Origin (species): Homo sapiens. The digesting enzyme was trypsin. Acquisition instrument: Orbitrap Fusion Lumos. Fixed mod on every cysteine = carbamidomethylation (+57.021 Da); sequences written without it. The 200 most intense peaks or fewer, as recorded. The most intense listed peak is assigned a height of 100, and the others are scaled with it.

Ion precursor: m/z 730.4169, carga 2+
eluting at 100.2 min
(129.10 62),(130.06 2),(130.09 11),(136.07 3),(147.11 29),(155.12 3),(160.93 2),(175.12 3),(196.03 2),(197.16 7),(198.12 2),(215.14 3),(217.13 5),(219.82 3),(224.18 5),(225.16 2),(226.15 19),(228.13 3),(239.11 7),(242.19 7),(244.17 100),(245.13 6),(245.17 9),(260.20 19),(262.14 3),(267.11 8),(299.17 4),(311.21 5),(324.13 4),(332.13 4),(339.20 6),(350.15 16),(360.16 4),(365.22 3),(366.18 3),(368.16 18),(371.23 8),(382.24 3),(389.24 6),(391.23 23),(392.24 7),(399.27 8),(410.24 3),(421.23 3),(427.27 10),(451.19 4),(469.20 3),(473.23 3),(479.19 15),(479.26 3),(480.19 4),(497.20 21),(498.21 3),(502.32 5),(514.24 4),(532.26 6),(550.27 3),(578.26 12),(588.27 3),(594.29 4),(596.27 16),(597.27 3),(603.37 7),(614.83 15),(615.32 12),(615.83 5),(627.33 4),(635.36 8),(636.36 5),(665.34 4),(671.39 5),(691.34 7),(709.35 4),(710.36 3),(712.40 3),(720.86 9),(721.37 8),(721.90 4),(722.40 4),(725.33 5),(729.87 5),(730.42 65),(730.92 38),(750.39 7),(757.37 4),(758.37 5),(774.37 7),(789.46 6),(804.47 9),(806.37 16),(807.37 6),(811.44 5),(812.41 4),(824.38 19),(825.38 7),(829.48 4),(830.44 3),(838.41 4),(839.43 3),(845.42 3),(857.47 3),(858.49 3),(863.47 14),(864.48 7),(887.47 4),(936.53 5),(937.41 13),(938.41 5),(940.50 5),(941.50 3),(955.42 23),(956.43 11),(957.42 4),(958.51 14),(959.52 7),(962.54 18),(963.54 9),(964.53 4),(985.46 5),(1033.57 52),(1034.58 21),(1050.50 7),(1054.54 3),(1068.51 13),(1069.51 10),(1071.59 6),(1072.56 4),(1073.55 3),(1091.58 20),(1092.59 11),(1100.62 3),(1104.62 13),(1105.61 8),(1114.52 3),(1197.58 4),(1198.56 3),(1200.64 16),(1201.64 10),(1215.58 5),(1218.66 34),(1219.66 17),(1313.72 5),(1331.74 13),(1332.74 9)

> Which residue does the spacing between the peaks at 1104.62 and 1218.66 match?
They sit 114.04 apart, and that matches asparagine (N) (residue mass 114.04).

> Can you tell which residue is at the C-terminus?
K = lysine.

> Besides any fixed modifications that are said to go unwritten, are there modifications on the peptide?
Negative.

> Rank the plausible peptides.
KLNAPFWTIELK (confidence 99%)

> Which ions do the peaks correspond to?
129.10 y1-H2O, 130.09 y1-NH3, 147.11 y1, 224.18 b2-H2O, 225.16 b2-NH3, 242.19 b2, 260.20 y2, 299.17 internal-LNA, 339.20 b3-NH3, 371.23 y3-H2O, 389.24 y3, 399.27 a4, 410.24 b4-NH3, 427.27 b4, 502.32 y4, 532.26 internal-PFWT, 603.37 y5, 671.39 b6, 721.90 parent-NH3++, 722.40 parent-NH3++ M+1, 730.42 parent++, 730.92 parent++ M+1, 789.46 y6, 857.47 b7, 936.53 y7, 940.50 b8-H2O, 941.50 b8-H2O M+1, 958.51 b8, 959.52 b8 M+1, 1033.57 y8, 1034.58 y8 M+1, 1071.59 b9, 1104.62 y9, 1200.64 b10, 1201.64 b10 M+1, 1218.66 y10, 1219.66 y10 M+1, 1313.72 b11, 1331.74 y11, 1332.74 y11 M+1
Another precursor seems to contribute: ETHEVLDMLFPK (2+), giving 244.17 y2, 368.16 b3, 391.23 y3, 497.20 b4, 596.27 b5, 635.36 y5, 709.35 b6, 750.39 y6, 824.38 b7, 863.47 y7, 955.42 b8, 962.54 y8, 1068.51 b9, 1091.58 y9, 1215.58 b10